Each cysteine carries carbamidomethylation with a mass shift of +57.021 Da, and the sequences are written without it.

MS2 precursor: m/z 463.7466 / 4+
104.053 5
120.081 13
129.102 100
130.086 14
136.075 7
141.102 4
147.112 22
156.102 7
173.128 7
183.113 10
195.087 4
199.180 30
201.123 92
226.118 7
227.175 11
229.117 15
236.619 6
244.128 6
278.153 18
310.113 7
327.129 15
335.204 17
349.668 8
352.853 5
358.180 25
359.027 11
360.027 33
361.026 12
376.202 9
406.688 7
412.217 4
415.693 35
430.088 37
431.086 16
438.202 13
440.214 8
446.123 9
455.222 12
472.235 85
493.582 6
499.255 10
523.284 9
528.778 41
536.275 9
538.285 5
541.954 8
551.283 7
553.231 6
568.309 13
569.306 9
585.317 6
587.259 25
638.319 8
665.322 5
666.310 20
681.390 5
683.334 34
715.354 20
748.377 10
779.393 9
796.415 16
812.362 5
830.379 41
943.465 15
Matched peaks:
y1: 147.112
y2: 278.153
y4: 472.235
y4 2+: 236.619
y5: 587.259
y6: 715.354
y6 2+: 358.180
y7: 830.379
y7 2+: 415.693
y8: 943.465
y9 2+: 528.778
y9 3+: 352.853
y10 2+: 585.317
y13 2+: 748.377
y13 3+: 499.255
y14 3+: 541.954
b2: 229.117
b6: 683.334
b7: 796.415
b10 2+: 569.306
y1-H2O: 129.102
y1-NH3: 130.086
y6-NH3 2+: 349.668
y7-H2O: 812.362
y7-H2O 2+: 406.688
b5-H2O: 551.283
b6-H2O: 665.322
b6-NH3: 666.310
b7-NH3: 779.393
a2: 201.123
internal-GH: 195.087
internal-LL-CO: 199.180
internal-LL: 227.175
internal-DK: 244.128
internal-DGH: 310.113
internal-PDN: 327.129
internal-PDNL: 440.214
internal-KPDN: 455.222
M immonium: 104.053
Peptide matches:
#1 DIKPDNLLLDKDGHMK 99%
Elemental formula: C80H134N22O26S
Calculated monoisotopic mass: 1850.9560 Da
Precursor error: +0.7 ppm
Intensity explained: 75%
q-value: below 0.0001
Precursor neutral mass: 1850.957 Da

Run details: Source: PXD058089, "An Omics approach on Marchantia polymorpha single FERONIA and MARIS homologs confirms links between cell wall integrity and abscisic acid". The sample derives from Marchantia polymorpha. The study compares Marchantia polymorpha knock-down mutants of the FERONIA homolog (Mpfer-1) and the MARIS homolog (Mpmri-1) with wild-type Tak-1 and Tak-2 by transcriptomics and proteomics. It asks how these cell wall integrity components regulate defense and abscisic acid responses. The sample: run type: fraction series; material: thallus with rhizoids; pooled conditions: Tak-1, Tak-2, Mpfer-1, Mpmri-1; extract: strong cation exchange fractionation; fraction: SCX fraction 8. The protease here was trypsin. For these measurements the instrument was Q Exactive Plus and fragmentation was done by HCD.